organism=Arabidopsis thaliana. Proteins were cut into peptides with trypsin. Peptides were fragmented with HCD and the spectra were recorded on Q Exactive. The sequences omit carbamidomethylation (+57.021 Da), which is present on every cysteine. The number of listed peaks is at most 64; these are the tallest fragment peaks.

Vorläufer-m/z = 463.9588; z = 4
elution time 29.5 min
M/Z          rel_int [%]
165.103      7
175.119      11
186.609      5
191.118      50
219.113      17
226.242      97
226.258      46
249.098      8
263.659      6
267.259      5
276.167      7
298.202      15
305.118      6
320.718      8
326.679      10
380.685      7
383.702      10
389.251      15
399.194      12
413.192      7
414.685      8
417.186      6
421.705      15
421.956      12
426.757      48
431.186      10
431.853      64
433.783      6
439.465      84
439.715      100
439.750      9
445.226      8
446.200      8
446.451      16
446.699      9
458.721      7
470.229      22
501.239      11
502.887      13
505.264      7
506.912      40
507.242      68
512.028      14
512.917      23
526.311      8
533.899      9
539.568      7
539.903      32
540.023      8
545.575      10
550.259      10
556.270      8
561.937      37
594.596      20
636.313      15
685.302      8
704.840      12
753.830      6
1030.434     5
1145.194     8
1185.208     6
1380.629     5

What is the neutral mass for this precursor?
Multiplying (m/z − 1.00728) by 4 gives a neutral mass of 1851.806 Da.

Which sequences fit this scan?
AFQHFDKDNS[Phospho]GHITR
Probability: 99%

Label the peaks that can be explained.
m/z 175.119: y1+
m/z 191.118: a2+
m/z 219.113: b2+
m/z 263.659: y4++
m/z 276.167: y2+
m/z 326.679: y6-H3PO4++
m/z 383.702: y7-H3PO4++
m/z 389.251: y3+
m/z 413.192: int(FQH)
m/z 439.465: precursor-H3PO4++++
m/z 439.715: precursor-H3PO4++++ M+1
m/z 446.200: y14++++
m/z 446.451: y14++++ M+1
m/z 446.699: y14++++ M+2
m/z 502.887: y12+++
m/z 505.264: y9-H3PO4++
m/z 526.311: y4+
m/z 545.575: y13+++
m/z 594.596: y14+++
m/z 636.313: y11-H3PO4++
m/z 685.302: y11++
m/z 704.840: y12-H3PO4++
m/z 753.830: y12++